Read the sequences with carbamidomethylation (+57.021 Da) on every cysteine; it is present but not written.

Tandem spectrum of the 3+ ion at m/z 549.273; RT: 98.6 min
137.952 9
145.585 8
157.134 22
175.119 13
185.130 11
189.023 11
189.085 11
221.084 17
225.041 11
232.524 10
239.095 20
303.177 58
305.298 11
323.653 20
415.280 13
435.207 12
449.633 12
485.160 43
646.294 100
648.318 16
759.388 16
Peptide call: AIAMSLGQDIPMDQR
Assignment confidence: 90%
Mods: none; Chemical formula: C68H116N20O23S2; Calculated monoisotopic mass: 1644.7964 Da; Share of listed intensity explained: 54%; Cleavages seen: 5 of 14; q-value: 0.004; Protein match: E3 ubiquitin-protein ligase HUWE1 (HUWE1, Q7Z6Z7)
Peaks accounted for:
137.952 9 ?
145.585 8 ?
157.134 22 a2
175.119 13 y1
185.130 11 b2
189.023 11 ?
189.085 11 ?
221.084 17 ?
225.041 11 ?
232.524 10 ?
239.095 20 ?
303.177 58 y2
305.298 11 ?
323.653 20 y5^2
415.280 13 ?
435.207 12 ?
449.633 12 ?
485.160 43 ?
646.294 100 y5
648.318 16 ?
759.388 16 y6

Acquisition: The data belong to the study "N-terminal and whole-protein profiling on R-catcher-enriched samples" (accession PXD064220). Sample: Homo sapiens. Recorded for this sample: material: cell line lysate, R-catcher-enriched proteins; treatment: R-catcher pull-down (N-terminal arginylation binder); extract: whole-protein tryptic digest, high-pH RPLC fractionated; fraction: high-pH fraction 06. The proteins were cleaved with trypsin. The peptide ions were fragmented by HCD; the mass spectrometer was Q Exactive.